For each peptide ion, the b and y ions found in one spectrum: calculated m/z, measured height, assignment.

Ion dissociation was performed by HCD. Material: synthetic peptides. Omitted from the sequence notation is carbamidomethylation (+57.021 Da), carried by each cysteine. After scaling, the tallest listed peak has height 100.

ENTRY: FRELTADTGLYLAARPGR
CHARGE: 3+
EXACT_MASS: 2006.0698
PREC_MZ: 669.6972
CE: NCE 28
#m/z 相対強度 帰属
175.119 17 y1
304.177 6 b2
329.193 24 y3
370.730 5 y7 2+
452.262 5 y8 2+
485.294 4 y4
496.246 4 b9 2+
552.788 5 b10 2+
556.331 9 y5
587.838 100 y11 2+
634.320 10 b11 2+
680.870 11 y13 2+
690.862 5 b12 2+
731.394 20 y14 2+
740.453 7 y7
787.936 14 y15 2+
833.415 57 b7
839.949 24 b15 2+
852.457 38 y16 2+
916.986 10 b17 2+
991.484 20 b9
1104.568 23 b10
1267.632 10 b11

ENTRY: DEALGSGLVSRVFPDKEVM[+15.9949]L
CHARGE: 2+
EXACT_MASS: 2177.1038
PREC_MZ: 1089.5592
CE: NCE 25
#m/z 相対強度 帰属
245.077 8 b2
279.137 15 y2
316.114 21 b3
378.206 15 y3
429.198 7 b4
486.219 3 b5
507.248 6 y4
573.251 4 b6
635.343 27 y5
743.357 10 b8
750.370 4 y6
803.437 6 y14 2+
842.425 5 b9
846.953 5 y15 2+
847.423 80 y7
875.464 14 y16 2+
900.960 59 b17 2+
932.006 12 y17 2+
950.494 100 b18 2+
967.524 29 y18 2+
994.491 16 y8
1024.012 54 b19 2+
1032.046 62 y19 2+
1085.559 9 b11
1184.627 20 b12
1331.695 57 b13
1336.693 5 y11

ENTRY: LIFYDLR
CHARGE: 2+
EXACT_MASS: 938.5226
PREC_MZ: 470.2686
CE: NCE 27
#m/z 相対強度 帰属
175.119 3 y1
227.175 18 b2
288.203 11 y2
357.184 4 y5 2+
374.244 1 b3
403.230 6 y3
413.727 1 y6 2+
566.293 17 y4
713.362 100 y5
826.446 7 y6

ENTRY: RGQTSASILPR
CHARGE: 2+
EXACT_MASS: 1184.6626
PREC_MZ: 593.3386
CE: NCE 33
#m/z 相対強度 帰属
175.119 55 y1
272.172 31 y2
344.672 6 b7 2+
385.256 10 y3
498.340 6 y4
601.305 7 b6
656.409 9 y6
688.337 27 b7
743.441 15 y7
801.421 61 b8
844.489 15 y8
914.505 100 b9
972.547 7 y9
1011.558 20 b10
1029.569 53 y10

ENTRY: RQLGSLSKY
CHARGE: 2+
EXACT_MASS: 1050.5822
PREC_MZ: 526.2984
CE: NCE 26
#m/z 相対強度 帰属
182.081 9 y1
285.167 2 b2
310.176 16 y2
328.198 1 b6 2+
371.714 3 b7 2+
397.208 8 y3
398.251 4 b3
435.761 10 b8 2+
455.272 2 b4
510.292 2 y4
542.305 9 b5
597.324 1 y5
654.346 1 y6
655.389 55 b6
742.421 100 b7
767.430 1 y7
870.516 15 b8
895.488 1 y8

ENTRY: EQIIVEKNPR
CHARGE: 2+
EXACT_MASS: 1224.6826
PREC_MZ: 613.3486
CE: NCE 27
#m/z 相対強度 帰属
175.119 2 y1
258.108 71 b2
272.172 16 y2
371.193 47 b3
371.714 5 y6 2+
386.215 22 y3
428.256 18 y7 2+
484.277 14 b4
484.798 40 y8 2+
514.310 26 y4
548.827 12 y9 2+
583.345 6 b5
643.352 56 y5
712.388 4 b6
742.421 100 y6
840.483 1 b7
855.505 84 y7
954.525 3 b8
968.589 46 y8

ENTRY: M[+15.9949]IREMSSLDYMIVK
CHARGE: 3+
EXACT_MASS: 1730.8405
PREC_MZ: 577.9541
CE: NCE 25
#m/z 相対強度 帰属
147.113 22 y1
246.181 11 y2
273.639 4 b4 2+
339.159 7 b5 2+
359.265 9 y3
382.675 13 b6 2+
384.702 3 y6 2+
426.191 4 b7 2+
441.244 12 y7 2+
484.760 6 y8 2+
490.306 13 y4
540.247 14 b9 2+
546.270 16 b4
621.778 6 b10 2+
653.369 36 y5
677.311 20 b5
736.368 10 y12 2+
764.343 22 b6
768.396 100 y6
851.375 48 b7
881.480 25 y7
964.459 4 b8
968.512 19 y8
1055.544 9 y9
1079.486 6 b9

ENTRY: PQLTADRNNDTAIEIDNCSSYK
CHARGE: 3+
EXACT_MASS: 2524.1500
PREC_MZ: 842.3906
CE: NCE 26
#m/z 相対強度 帰属
147.113 9 y1
226.119 85 b2
310.176 13 y2
339.203 22 b3
397.208 9 y3
484.240 13 y4
511.287 5 b5
558.237 6 y9 2+
563.268 34 b10 2+
613.792 32 b11 2+
614.779 7 y10 2+
644.271 11 y5
649.310 74 b12 2+
705.852 28 b13 2+
758.314 30 y6
770.374 45 b14 2+
826.916 4 b15 2+
873.341 64 y7
884.429 9 b16 2+
950.429 9 y16 2+
986.425 68 y8
1007.942 7 y17 2+
1043.461 24 y18 2+
1093.985 71 y19 2+
1115.467 94 y9
1125.528 9 b10
1150.527 100 y20 2+
1214.556 10 y21 2+
1226.576 6 b11
1228.551 51 y10
1297.613 19 b12
1299.589 27 y11
1400.636 16 y12
1410.697 8 b13
1515.663 8 y13

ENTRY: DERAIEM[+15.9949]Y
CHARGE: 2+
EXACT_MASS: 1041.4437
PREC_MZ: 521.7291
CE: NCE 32
#m/z 相対強度 帰属
182.081 37 y1
245.077 3 b2
329.117 20 y2
357.674 7 b6 2+
399.694 4 y6 2+
401.178 11 b3
431.192 4 b7 2+
472.215 21 b4
585.299 53 b5
714.342 100 b6
798.381 8 y6
861.377 38 b7

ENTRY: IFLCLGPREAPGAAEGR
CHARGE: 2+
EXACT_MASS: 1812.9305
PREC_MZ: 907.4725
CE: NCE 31
#m/z 相対強度 帰属
175.119 27 y1
232.140 100 y2
261.160 52 b2
374.244 16 b3
432.220 4 y4
534.274 15 b4
555.786 8 y11 2+
584.297 12 y12 2+
640.839 13 y13 2+
657.331 34 y7
728.369 42 y8
777.396 3 y15 2+
857.411 11 y9
1086.576 18 b9
1157.614 20 b10
1382.725 5 b13
1453.762 4 b14
1582.805 21 b15
1639.826 4 b16

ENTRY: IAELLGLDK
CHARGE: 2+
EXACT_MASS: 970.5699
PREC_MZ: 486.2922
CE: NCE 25
#m/z 相対強度 帰属
147.113 2 y1
185.128 56 b2
262.140 5 y2
273.168 1 y5 2+
314.171 20 b3
329.710 1 y6 2+
375.224 2 y3
394.232 1 y7 2+
427.255 10 b4
429.750 2 y8 2+
432.245 25 y4
540.339 3 b5
545.329 23 y5
597.361 2 b6
658.413 26 y6
710.445 1 b7
787.456 100 y7
825.472 1 b8
858.493 73 y8

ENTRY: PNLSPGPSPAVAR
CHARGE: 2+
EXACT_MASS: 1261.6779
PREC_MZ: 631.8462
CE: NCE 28
#m/z 相対強度 帰属
175.119 2 y1
212.103 33 b2
246.156 1 y2
325.187 28 b3
345.224 1 y3
377.714 1 y8 2+
412.219 45 b4
426.240 13 y9 2+
469.756 6 y10 2+
509.272 2 b5
513.314 3 y5
526.298 1 y11 2+
566.293 3 b6
583.320 1 y12 2+
697.399 6 y7
750.378 1 b8
754.421 6 y8
851.473 100 y9
938.505 23 y10
1017.536 1 b11
1051.589 9 y11
1165.632 2 y12